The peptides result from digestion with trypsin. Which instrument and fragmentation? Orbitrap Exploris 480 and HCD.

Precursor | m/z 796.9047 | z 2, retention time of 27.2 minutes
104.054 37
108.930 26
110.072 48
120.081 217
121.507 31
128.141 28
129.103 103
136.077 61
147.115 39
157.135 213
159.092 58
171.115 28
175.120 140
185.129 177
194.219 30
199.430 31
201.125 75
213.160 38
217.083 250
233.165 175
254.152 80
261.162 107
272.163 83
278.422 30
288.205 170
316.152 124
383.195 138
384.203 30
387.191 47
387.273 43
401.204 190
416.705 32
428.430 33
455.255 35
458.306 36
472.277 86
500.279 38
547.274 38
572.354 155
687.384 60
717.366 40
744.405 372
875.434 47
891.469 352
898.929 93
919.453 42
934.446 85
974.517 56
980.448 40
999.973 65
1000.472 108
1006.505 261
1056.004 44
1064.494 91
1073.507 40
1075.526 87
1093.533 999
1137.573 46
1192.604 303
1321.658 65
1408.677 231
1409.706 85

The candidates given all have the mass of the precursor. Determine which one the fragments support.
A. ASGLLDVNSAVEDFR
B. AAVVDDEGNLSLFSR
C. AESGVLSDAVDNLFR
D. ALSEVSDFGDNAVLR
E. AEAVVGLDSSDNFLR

D, sequence ALSEVSDFGDNAVLR.

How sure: 0.99
Labelled peaks:
mz,ion
120.081,imm F
157.135,a2
171.115,int(AV)
175.120,y1
185.129,b2
201.125,int(LS)
213.160,int(VL)
217.083,int(SE)
254.152,b3-H2O
272.163,b3
288.205,y2
316.152,int(SEV)
383.195,b4-H2O
387.273,y3
401.204,b4
458.306,y4
472.277,a5
500.279,b5
547.274,y10^2+
572.354,y5
687.384,y6
744.405,y7
891.469,y8
1006.505,y9
1075.526,y10-H2O
1093.533,y10
1192.604,y11
1321.658,y12
1408.677,y13